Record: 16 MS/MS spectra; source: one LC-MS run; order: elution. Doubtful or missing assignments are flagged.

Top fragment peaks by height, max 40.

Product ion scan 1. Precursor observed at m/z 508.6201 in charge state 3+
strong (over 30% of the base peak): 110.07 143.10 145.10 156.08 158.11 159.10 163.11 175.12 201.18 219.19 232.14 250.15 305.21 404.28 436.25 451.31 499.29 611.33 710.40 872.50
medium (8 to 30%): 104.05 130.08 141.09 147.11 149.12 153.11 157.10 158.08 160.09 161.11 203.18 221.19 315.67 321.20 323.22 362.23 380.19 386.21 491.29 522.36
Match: [iTRAQ8plex]-GHMVGETGK[iTRAQ8plex]
Posterior probability: 90%
Runners-up: -
Mods: an iTRAQ 8-plex tag on the N-terminus and an iTRAQ 8-plex tag on K9; Bond coverage: 4 of 8; Measured neutral mass: 1522.838 Da; Specificity: one end was not made by the enzyme
Annotation: Imm-M = 104.05, Imm-H = 110.07, b2^2 = 250.15, whole tag = 305.21, b3^2 = 315.67, b1 = 362.23, y1 = 451.31, b2 = 499.29

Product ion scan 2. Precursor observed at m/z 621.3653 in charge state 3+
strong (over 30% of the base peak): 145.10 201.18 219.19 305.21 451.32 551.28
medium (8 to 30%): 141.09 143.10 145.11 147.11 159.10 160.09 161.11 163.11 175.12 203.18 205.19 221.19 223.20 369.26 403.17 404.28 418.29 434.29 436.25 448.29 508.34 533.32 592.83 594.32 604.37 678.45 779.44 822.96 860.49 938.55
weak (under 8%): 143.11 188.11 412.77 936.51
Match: [iTRAQ8plex]-K[iTRAQ8plex]SAC[Carbamidomethyl]EGIGK[iTRAQ8plex]
Posterior probability: 85%
Runners-up: -
Mods: an iTRAQ 8-plex tag on the N-terminus, an iTRAQ 8-plex tag on K1, carbamidomethylation on C4 and an iTRAQ 8-plex tag on K9; Bond coverage: 6 of 8; Measured neutral mass: 1861.074 Da; Specificity: one end was not made by the enzyme
Annotation: whole tag = 305.21, b1^2 = 369.26, b2^2 = 412.77, y1-NH3 = 434.29, b3^2 = 448.29, y1 = 451.32, y2 = 508.34, b5^2 = 592.83

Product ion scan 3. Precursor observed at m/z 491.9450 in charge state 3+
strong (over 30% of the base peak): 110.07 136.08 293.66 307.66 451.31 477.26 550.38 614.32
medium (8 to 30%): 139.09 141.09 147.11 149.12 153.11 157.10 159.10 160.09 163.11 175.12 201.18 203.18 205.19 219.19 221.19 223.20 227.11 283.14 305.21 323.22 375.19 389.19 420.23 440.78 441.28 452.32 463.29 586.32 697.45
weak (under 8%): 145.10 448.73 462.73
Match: [iTRAQ8plex]-N[Deamidated]GHYFVK[iTRAQ8plex]
Posterior probability: 99%
Runners-up: -
Mods: an iTRAQ 8-plex tag on the N-terminus, deamidation on N1 and an iTRAQ 8-plex tag on K7; Bond coverage: 6 of 6; Measured neutral mass: 1472.813 Da
Annotation: Imm-H = 110.07, Imm-Y = 136.08, b3^2 = 307.66, b4^2 = 389.19, b1 = 420.23, y1 = 451.31, b5^2 = 462.73, b2 = 477.26, y2 = 550.38, a3 = 586.32, b3 = 614.32, y3 = 697.45

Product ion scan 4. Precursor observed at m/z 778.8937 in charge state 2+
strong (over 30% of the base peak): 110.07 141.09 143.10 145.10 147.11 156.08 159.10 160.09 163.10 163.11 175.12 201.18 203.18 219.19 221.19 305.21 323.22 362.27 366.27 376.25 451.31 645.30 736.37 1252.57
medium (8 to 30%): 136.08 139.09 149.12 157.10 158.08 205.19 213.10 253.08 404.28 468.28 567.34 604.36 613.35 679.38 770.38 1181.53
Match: [iTRAQ8plex]-AGNHIDIMN[Ammonia-loss]ER
Posterior probability: 35%
Runners-up: -
Measured neutral mass: 1555.773 Da
Annotation: Imm-H = 110.07, y1 = 175.12, b1 = 376.25, y5 = 645.30, precursor-NH3^2 = 770.38, y10 = 1181.53

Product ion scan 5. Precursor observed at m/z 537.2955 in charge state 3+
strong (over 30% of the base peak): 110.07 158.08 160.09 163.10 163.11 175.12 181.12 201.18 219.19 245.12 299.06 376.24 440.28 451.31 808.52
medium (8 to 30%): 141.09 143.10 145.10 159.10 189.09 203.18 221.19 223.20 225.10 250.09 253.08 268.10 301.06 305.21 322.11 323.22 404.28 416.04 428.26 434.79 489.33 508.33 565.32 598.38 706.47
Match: [iTRAQ8plex]-ALIDGPC[Propionamide]HGVPR
Posterior probability: 35%
Runners-up: -
Measured neutral mass: 1608.865 Da
Annotation: Imm-H = 110.07, y1 = 175.12, b1 = 376.24, y4 = 428.26, b2 = 489.33, y5 = 565.32

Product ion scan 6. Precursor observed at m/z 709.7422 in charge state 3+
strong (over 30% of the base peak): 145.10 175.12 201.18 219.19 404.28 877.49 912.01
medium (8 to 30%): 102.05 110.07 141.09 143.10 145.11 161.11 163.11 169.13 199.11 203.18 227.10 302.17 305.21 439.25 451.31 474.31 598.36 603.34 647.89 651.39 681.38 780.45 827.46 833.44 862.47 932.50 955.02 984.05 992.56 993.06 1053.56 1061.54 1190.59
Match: [iTRAQ8plex]-VTK[iTRAQ8plex]EEVTEEVSIR
Posterior probability: 75%
Runners-up: -
Measured neutral mass: 2126.205 Da
Annotation: Imm-E = 102.05, y1 = 175.12, y5^2 = 302.17, whole tag = 305.21, b1 = 404.28, y4 = 474.31, b5^2 = 598.36, y5 = 603.34, b6^2 = 647.89, b9^2 = 827.46, y7 = 833.44, y12^2 = 862.47, b11-NH3^2 = 912.01, y8 = 932.50, y9 = 1061.54, y10 = 1190.59

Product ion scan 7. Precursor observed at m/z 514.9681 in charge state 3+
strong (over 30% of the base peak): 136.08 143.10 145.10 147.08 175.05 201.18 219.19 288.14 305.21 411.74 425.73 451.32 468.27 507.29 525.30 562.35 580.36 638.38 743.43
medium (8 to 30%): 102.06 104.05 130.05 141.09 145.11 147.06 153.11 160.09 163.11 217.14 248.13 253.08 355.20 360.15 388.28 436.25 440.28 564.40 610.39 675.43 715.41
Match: [iTRAQ8plex]-YGLT[Dehydrated]EEK[iTRAQ8plex]L
Posterior probability: 50%
Runners-up: [iTRAQ8plex]-YGLTE[Dehydrated]EK[iTRAQ8plex]L 20%; [iTRAQ8plex]-YGLTEE[Dehydrated]K[iTRAQ8plex]L 20%
The peaks do not settle the modification site.
Measured neutral mass: 1541.882 Da
Annotation (first sequence): Imm-E = 102.06, Imm-Y = 136.08, whole tag = 305.21, a1 = 440.28, b1 = 468.27, b2-H2O = 507.29, b2 = 525.30, y2 = 564.40, a3 = 610.39, b3 = 638.38, y3-H2O = 675.43

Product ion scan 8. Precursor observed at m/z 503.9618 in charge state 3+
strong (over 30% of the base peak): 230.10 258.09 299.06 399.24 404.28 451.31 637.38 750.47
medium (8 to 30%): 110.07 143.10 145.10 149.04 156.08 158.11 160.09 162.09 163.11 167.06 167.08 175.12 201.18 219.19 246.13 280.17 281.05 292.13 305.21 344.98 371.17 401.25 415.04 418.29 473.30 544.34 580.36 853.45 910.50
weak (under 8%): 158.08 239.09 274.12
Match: [iTRAQ8plex]-PAALPADLQGPR
Posterior probability: 45%
Runners-up: -
Measured neutral mass: 1508.864 Da
Annotation: y1 = 175.12, b2 = 473.30, b3 = 544.34, y8 = 853.45

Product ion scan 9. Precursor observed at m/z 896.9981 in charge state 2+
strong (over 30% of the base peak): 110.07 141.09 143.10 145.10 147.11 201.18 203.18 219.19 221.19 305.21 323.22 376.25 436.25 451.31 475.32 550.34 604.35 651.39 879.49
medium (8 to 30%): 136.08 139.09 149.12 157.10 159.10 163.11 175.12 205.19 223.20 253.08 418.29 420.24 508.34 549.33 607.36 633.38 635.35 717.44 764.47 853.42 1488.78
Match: [iTRAQ8plex]-AVC[Carbamidomethyl]PFYLEGK[iTRAQ8plex] at M+1
Posterior probability: 98%
Runners-up: -
Mods: an iTRAQ 8-plex tag on the N-terminus, carbamidomethylation on C3 and an iTRAQ 8-plex tag on K10; Bond coverage: 5 of 9; Measured neutral mass: 1791.982 Da (M+1 peak)
Annotation: Imm-Y = 136.08, b1 = 376.25, y1 = 451.31, b2 = 475.32, y2 = 508.34, a3 = 607.36, b3 = 635.35

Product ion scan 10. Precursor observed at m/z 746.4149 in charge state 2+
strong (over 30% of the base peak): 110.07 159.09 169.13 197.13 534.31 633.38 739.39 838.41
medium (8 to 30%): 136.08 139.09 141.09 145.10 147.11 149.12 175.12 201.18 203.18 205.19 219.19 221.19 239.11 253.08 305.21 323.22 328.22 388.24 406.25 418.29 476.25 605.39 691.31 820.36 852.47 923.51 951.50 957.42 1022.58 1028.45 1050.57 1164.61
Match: [iTRAQ8plex]-TGSSSNLVNPVL
Posterior probability: 35%
Runners-up: [iTRAQ8plex]-TGSSSNIVNPVL 35%
Mass alone cannot separate the I and L versions.
Measured neutral mass: 1490.815 Da
Annotation (first sequence): y3 = 328.22, b1 = 406.25, b6 = 838.41, a7 = 923.51, b7 = 951.50, a8 = 1022.58, b8 = 1050.57, b9 = 1164.61

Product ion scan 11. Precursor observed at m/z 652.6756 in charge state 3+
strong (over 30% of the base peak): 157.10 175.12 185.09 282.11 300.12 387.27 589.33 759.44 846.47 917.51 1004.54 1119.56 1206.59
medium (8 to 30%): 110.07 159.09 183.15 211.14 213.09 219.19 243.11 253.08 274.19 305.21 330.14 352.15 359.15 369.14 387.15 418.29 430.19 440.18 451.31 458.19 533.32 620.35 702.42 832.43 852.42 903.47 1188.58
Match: [iTRAQ8plex]-IDSPDAPLEGTIISHS
Posterior probability: 80%
Runners-up: -
Measured neutral mass: 1955.005 Da
Annotation: Imm-H = 110.07, y2 = 243.11, y3 = 330.14, b1 = 418.29, b2 = 533.32, b3 = 620.35, b5 = 832.43, b6 = 903.47

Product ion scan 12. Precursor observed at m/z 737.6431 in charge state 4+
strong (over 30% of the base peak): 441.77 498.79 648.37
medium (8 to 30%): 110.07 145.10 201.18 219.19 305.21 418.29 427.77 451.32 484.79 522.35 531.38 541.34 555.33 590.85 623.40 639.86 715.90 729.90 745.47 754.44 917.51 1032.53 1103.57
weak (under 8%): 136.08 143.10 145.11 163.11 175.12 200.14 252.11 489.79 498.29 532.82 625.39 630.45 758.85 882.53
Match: [iTRAQ8plex]-RTTDFGMC[Carbamidomethyl]ENLLSLEIHSSK[iTRAQ8plex] at M+1
Posterior probability: 40%
Runners-up: -
Measured neutral mass: 2946.543 Da (M+1 peak)
Annotation: Imm-H = 110.07, y1 = 451.32, y3 = 625.39, b10^2 = 758.85, y13^2 = 917.51

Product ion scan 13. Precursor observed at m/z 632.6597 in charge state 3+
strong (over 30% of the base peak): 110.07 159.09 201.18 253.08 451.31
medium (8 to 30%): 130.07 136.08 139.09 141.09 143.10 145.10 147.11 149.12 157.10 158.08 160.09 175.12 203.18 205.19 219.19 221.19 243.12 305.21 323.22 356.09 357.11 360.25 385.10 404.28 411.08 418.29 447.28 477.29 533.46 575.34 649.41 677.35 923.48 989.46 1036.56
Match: [iTRAQ8plex]-TAMSLVDVENEIDR
Posterior probability: 45%
Runners-up: -
Measured neutral mass: 1894.957 Da
Annotation: y1 = 175.12, b2 = 477.29, b4-H2O = 677.35, y8 = 989.46

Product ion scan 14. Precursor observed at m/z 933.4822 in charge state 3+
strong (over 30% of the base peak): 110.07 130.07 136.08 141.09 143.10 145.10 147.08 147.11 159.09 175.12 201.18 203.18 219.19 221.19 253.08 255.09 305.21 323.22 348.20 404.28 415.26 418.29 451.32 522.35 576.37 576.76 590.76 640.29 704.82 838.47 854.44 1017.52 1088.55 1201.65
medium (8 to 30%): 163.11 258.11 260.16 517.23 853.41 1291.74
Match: [iTRAQ8plex]-TVGEYYAIQEQIEMGQMAK[iTRAQ8plex] at M+1
Posterior probability: 85%
Runners-up: -
Mods: an iTRAQ 8-plex tag on the N-terminus and an iTRAQ 8-plex tag on K19; Bond coverage: 6 of 18; Measured neutral mass: 2797.425 Da (M+1 peak)
Annotation: Imm-Y = 136.08, y1 = 451.32, y2 = 522.35, y5 = 838.47, b6 = 1017.52, b7 = 1088.55, b8 = 1201.65

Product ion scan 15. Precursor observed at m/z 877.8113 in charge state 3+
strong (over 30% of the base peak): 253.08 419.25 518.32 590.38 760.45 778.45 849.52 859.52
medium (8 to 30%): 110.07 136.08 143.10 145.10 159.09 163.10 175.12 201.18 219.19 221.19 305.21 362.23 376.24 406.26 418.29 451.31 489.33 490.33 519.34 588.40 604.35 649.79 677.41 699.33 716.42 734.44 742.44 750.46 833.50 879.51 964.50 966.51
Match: [iTRAQ8plex]-AIVTDC[Carbamidomethyl]LQILAYGNQESK[iTRAQ8plex]
Posterior probability: 65%
Runners-up: -
Measured neutral mass: 2630.412 Da
Annotation: Imm-Y = 136.08, whole tag = 305.21, b1 = 376.24, y1 = 451.31, b2 = 489.33, b3 = 588.40, b6 = 964.50, y6 = 966.51

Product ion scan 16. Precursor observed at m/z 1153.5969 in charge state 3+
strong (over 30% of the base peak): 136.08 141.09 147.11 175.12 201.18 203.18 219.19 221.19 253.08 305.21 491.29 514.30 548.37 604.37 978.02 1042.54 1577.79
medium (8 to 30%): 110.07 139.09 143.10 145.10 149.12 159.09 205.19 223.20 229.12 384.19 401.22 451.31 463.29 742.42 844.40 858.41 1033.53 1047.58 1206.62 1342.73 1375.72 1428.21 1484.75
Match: [iTRAQ8plex]-WITVQDVNDEPPRFDVSSVVEVELPER
Posterior probability: 90%
Runners-up: -
Mods: an iTRAQ 8-plex tag on the N-terminus; Bond coverage: 10 of 26; Measured neutral mass: 3457.769 Da; Specificity: one end was not made by the enzyme
Annotation: Imm-W = 159.09, y1 = 175.12, VE internal = 229.12, y3-NH3 = 384.19, y3 = 401.22, a1 = 463.29, b1 = 491.29, y4 = 514.30, b2 = 604.37, y6 = 742.42, y17^2 = 978.02, y18-H2O^2 = 1033.53, y18^2 = 1042.54, b6 = 1047.58, y21^2 = 1206.62, y12 = 1342.73, b9 = 1375.72, y25^2 = 1428.21, y26^2 = 1484.75

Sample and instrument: The sample is from Penaeus vannamei. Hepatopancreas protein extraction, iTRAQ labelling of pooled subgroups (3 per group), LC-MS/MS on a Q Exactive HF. Recorded for this sample: material: hepatopancreas; treatment: white spot syndrome virus infection; time: 12 h post infection. Enzyme: trypsin. Analysis was carried out on Q Exactive HF.